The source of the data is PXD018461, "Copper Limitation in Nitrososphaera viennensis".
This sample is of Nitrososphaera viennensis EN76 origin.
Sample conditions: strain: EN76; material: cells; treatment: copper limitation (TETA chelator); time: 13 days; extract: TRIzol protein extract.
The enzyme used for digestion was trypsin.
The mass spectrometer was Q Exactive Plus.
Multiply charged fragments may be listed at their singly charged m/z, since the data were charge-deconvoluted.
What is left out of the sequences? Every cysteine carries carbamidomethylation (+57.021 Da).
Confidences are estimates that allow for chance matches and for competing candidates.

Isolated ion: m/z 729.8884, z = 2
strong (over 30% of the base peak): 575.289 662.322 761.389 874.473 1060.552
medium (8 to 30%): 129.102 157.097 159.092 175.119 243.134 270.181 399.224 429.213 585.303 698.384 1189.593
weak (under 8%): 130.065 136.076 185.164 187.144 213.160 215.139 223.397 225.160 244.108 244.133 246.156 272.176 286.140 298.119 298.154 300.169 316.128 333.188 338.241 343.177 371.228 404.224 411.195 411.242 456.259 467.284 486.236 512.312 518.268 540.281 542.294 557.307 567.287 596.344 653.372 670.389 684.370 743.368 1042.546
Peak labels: a2 = 129.10; b2 = 157.10; immonium W = 159.09; y1 = 175.12; int. VL-CO = 185.16; int. VL = 213.16; int. LE-CO = 215.14; int. LE = 243.13; y2 = 246.16; b3 = 270.18; int. WL-CO = 272.18; int. EW-H2O = 298.12; int. WL = 300.17; int. EW = 316.13; y3 = 333.19; a4 = 371.23; b4 = 399.22; y4 = 404.22; int. LEW = 429.21; y5 = 518.27; int. LEWL = 542.29; a5 = 557.31; b5-H2O = 567.29; y6 = 575.29; b5 = 585.30; y7 = 662.32; a6 = 670.39; b6 = 698.38; y8 = 761.39; y9 = 874.47; y10-H2O = 1042.55; y10 = 1060.55; y11 = 1189.59
Ranked matches:
- GVLEWLVSGNASAR | near certain
Molecular formula: C64H103N19O20
Monoisotopic mass: 1457.7627 Da
Cleavages seen: 12 of 13
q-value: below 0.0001
Organism: Nitrososphaera viennensis
Observed mass: 1457.762 Da
Order not fixed by the main ion series: G1-V2